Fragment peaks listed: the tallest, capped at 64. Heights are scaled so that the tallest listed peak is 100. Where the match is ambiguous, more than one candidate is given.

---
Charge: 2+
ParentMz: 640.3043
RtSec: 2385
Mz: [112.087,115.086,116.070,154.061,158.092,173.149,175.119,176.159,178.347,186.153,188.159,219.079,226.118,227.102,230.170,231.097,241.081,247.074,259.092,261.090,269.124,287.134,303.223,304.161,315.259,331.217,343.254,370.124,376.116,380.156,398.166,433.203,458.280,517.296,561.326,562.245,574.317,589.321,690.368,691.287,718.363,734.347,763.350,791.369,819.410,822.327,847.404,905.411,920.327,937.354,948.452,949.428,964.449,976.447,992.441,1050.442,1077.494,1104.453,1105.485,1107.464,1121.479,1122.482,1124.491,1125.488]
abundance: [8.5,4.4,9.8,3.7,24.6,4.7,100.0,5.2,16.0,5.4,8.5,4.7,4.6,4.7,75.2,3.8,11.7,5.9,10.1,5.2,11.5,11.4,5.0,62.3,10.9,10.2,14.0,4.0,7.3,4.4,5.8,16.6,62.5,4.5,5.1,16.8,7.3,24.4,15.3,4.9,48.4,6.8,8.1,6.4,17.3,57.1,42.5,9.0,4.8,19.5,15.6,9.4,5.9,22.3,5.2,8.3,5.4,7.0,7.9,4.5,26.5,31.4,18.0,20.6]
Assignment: [TMT6plex]-LDMEEEER (confidence 0.99)
PTMs: a TMT 6/10/11-plex tag on the N-terminus
Chemical formula: C49[13C]4H87N12[15N]O21S
Monoisotopic mass: 1278.5965 Da
Precursor error: -1.9 ppm
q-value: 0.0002
Order taken from the database: none
Annotated peaks: 112.087: immonium R-NH3 | 158.092: y1-NH3 | 175.119: y1 | 219.079: internal-DM-CO | 230.170: whole tag | 231.097: internal-EE-CO | 241.081: internal-EE-H2O | 247.074: internal-DM | 259.092: internal-EE | 261.090: internal-ME | 287.134: y2-NH3 | 304.161: y2 | 315.259: a1 | 343.254: b1 | 376.116: internal-DME | 433.203: y3 | 458.280: b2 | 561.326: a3 | 562.245: y4 | 589.321: b3 | 690.368: a4 | 691.287: y5 | 718.363: b4 | 819.410: a5 | 822.327: y6 | 847.404: b5 | 920.327: y7-NH3 | 937.354: y7 | 948.452: a6 | 976.447: b6 | 1077.494: a7 | 1105.485: b7

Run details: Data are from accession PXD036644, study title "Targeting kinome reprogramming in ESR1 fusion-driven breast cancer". The study's record names Homo sapiens and Mus musculus. Sample conditions: material: patient-derived xenograft tumor; clinical group: ER-positive breast cancer; fraction: 04. The peptides come from proteins digested with trypsin. The measurements used LTQ Orbitrap as the mass spectrometer and HCD for fragmentation.